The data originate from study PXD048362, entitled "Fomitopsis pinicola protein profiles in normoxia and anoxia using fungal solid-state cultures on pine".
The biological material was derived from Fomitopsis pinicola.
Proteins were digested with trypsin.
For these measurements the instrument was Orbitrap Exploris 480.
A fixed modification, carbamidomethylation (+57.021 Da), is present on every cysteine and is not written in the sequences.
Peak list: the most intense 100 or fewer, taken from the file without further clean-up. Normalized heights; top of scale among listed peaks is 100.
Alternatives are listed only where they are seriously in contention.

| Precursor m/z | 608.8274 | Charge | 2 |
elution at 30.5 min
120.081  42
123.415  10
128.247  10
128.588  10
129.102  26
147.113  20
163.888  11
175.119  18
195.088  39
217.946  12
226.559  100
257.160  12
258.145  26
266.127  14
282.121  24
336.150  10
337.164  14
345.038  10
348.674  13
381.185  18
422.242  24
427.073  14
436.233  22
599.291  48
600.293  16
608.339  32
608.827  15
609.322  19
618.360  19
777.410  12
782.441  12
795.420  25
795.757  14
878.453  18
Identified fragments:
147.113 y1
422.242 y3
618.360 y5
195.088 b2
266.127 b3
337.164 b4
436.233 b5
599.291 b6
348.674 b7++
795.420 b8
129.102 y1-H2O
257.160 y2-H2O
258.145 y2-NH3
777.410 b8-H2O
608.827 parent++
120.081 immonium F
600.293 b6 M+1
What it could be: {"HGAAVYPVFQK": "very high"}
Elemental formula: C58H85N15O14
Calculated monoisotopic mass: 1215.6400 Da
Matched intensity: 53%
Backbone bonds with an ion: 8 of 10
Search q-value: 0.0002
Protein match: coproporphyrinogen oxidase (FOMPIDRAFT_1025739, S8FAB7)
Precursor neutral mass: 1215.640 Da
Order not fixed by the main ion series: H1-G2, F9-Q10